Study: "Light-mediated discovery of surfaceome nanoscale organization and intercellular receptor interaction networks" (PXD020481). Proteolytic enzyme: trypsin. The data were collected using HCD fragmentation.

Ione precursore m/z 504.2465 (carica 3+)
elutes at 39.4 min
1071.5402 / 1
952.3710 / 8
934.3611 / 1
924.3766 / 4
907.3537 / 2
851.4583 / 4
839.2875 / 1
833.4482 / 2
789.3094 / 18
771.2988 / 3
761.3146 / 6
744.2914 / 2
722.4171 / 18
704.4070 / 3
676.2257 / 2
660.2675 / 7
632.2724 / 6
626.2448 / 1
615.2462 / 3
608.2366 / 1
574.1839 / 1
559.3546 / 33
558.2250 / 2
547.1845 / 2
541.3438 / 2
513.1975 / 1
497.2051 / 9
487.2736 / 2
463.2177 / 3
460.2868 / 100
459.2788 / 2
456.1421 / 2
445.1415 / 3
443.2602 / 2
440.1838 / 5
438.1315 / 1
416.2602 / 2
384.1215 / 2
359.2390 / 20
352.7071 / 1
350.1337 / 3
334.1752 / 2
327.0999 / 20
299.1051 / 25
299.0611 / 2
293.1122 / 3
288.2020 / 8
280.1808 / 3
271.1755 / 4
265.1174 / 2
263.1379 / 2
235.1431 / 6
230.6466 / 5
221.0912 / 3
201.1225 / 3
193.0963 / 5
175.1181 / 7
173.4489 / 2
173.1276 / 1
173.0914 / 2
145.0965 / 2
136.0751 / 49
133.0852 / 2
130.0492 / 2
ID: M(+31.99)YLGYEYVTAIR [90%]
Formula: C69H103N15O21S
Precursor error: +0.2 ppm
Matched intensity: 91%
Bond coverage: 10 of 11
From protein: Serotransferrin (TF, P02787)
Position in protein: 332-343
Organism: Homo sapiens
Precursor neutral mass: 1509.718 Da
Residues whose order the peaks leave open: M1-Y2
Fragment annotation:
175.12	y(1)
288.20	y(2)
359.24	y(3)
460.29	y(4)
230.65	y(4) 2+
559.35	y(5)
280.18	y(5) 2+
722.42	y(6)
851.46	y(7)
1071.54	y(9)
327.10	b(2)
440.18	b(3)
497.21	b(4)
660.27	b(5)
789.31	b(6)
952.37	b(7)
271.18	y(2)-NH3
443.26	y(4)-NH3
541.34	y(5)-H2O
704.41	y(6)-H2O
352.71	y(6)-H2O 2+
833.45	y(7)-H2O
771.30	b(6)-H2O
934.36	b(7)-H2O
299.11	a(2)
632.27	a(5)
761.31	a(6)
924.38	a(7)
145.10	internal-TA-CO
173.09	internal-TA
173.13	internal-VT-CO
193.10	internal-GY-CO
201.12	internal-VT
221.09	internal-GY
235.14	internal-YV-CO
263.14	internal-YV
265.12	internal-YE-CO
293.11	internal-YE
334.18	internal-YLG
350.13	internal-GYE
463.22	internal-LGYE
513.20	internal-GYEY
136.08	imm. Y